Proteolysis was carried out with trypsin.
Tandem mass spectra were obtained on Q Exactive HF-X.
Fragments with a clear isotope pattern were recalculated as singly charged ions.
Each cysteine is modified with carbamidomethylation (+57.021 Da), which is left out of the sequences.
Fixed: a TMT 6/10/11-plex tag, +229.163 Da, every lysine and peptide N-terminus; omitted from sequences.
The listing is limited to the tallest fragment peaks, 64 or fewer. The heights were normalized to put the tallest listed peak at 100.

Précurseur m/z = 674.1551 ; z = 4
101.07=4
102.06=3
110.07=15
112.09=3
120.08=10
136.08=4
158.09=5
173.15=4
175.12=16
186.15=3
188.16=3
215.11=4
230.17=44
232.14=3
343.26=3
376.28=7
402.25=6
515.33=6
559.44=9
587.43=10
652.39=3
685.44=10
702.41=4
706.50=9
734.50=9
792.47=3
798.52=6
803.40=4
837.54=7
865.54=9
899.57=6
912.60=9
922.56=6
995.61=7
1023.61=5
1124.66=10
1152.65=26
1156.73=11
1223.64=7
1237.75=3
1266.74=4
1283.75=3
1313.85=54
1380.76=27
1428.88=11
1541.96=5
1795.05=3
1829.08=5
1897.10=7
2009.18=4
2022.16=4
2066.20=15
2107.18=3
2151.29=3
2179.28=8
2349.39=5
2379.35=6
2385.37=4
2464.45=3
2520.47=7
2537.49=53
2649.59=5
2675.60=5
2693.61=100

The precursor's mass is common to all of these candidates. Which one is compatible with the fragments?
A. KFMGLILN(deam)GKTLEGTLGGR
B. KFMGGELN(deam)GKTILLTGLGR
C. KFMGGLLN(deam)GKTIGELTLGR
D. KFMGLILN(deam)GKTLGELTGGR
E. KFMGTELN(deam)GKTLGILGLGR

Option: E; peptide: KFMGTELN(deam)GKTLGILGLGR.

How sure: confident, 99%
Labelled peaks:
  102.06 immonium E
  112.09 immonium R-NH3
  120.08 immonium F
  158.09 y1-NH3
  175.12 y1
  215.11 y2-NH3
  230.17 intact tag
  232.14 y2
  402.25 y4
  515.33 y5
  559.44 a1
  587.43 b1
  685.44 y7
  706.50 a2
  734.50 b2
  798.52 y8
  837.54 a3
  865.54 b3
  899.57 y9
  922.56 b4
  995.61 a5
  1023.61 b5
  1124.66 a6
  1152.65 b6
  1313.85 y11
  1380.76 b8
  1428.88 y12
  1541.96 y13
  1795.05 b10
  1829.08 y16
  2009.18 b12
  2066.20 b13
  2107.18 y18
  2151.29 a14
  2179.28 b14
  2349.39 b16
  2693.61 precursor